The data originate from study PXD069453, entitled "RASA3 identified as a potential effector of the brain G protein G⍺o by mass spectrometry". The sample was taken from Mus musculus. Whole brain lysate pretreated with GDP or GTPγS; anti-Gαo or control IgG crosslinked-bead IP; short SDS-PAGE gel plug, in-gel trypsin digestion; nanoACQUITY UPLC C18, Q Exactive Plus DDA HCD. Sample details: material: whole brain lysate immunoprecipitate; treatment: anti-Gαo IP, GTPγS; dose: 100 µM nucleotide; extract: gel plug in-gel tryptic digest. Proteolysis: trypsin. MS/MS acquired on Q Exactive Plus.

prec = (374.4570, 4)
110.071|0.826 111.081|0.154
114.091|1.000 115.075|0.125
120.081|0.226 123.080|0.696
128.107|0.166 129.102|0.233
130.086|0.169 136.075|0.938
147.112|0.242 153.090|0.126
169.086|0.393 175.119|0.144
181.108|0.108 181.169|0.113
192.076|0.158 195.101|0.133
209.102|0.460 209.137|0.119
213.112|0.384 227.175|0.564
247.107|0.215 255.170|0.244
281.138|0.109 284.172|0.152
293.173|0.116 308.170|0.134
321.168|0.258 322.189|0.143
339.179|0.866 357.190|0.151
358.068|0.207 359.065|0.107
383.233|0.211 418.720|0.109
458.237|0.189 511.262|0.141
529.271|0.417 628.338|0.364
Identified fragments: y1 +K at 147.112; y2 +H at 284.172; y4 +SS at 458.237; y5 +A at 529.271; y6 +V at 628.338; y8(2+) +AH at 418.720; b2 +[+42.0106]-VI at 255.170; b3 +Q at 383.233; y1-18 at 129.102; y1-17 at 130.086; y5-18 at 511.262; a1 at 114.091; a2 at 227.175; int AH-28 at 181.108; int AH at 209.102; int AHV at 308.170; int LAH at 322.189; imm(H) at 110.071; imm(Y) at 136.075
Putative IDs:
1. [+42.0106]-VIQYLAHVASSHK (confidence 85%)
2. other (confidence 15%)
Monoisotopic mass: 1493.7991 Da
Error: -0.1 ppm
Explained intensity: 57%
Cleavages seen: 8 of 12
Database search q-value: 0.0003
Residues the ladder does not order: V1-I2, Y4-L5, A6-H7